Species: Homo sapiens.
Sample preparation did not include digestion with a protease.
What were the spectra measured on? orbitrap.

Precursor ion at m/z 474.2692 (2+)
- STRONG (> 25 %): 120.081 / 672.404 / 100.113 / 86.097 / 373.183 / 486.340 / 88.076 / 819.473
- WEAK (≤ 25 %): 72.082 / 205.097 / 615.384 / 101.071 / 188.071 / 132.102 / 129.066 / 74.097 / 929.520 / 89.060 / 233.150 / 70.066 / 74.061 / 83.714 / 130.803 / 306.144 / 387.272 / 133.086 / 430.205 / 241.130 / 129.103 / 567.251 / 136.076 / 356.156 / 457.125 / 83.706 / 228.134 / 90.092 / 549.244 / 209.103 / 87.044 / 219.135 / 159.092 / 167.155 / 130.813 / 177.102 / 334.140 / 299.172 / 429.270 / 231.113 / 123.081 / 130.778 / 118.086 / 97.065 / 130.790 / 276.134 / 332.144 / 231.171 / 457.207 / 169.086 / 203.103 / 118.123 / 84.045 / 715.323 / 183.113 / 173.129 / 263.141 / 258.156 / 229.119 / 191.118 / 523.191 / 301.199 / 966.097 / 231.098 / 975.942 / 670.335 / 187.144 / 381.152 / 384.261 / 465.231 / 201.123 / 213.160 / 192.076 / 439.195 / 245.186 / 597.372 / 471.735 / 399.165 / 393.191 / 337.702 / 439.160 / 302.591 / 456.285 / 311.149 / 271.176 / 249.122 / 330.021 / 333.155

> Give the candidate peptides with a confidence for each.
GAFGEVRLV
ID confidence: 0.99

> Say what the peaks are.
imm(V) at 72.082 | imm(E-H2O) at 84.045 | imm(L/I) at 86.097 | a2 at 101.071 | y1 at 118.086 | imm(F) at 120.081 | b2 at 129.066 | FG-CO internal at 177.102 | EV-CO internal at 201.123 | FG internal at 205.097 | y2-H2O at 213.160 | EV internal at 229.119 | y2 at 231.171 | b3 at 276.134 | b4 at 333.155 | FGE internal at 334.140 | y3 at 387.272 | y4 at 486.340 | y5-H2O at 597.372 | y5 at 615.384 | y6 at 672.404 | y7 at 819.473

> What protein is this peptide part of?
Serine/threonine-protein kinase 38 (STK38, Q15208), residues 98 to 106 (not unique: other genes encoding it, 1).

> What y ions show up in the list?
y1, y2, y3, y4, y5, y6 and y7.

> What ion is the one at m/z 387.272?
At m/z 387.272 the ion is y3, which denotes the last 3 residues (RLV), charge 1+.

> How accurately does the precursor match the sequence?
Theoretical m/z 474.2691; mass error +0.2 ppm.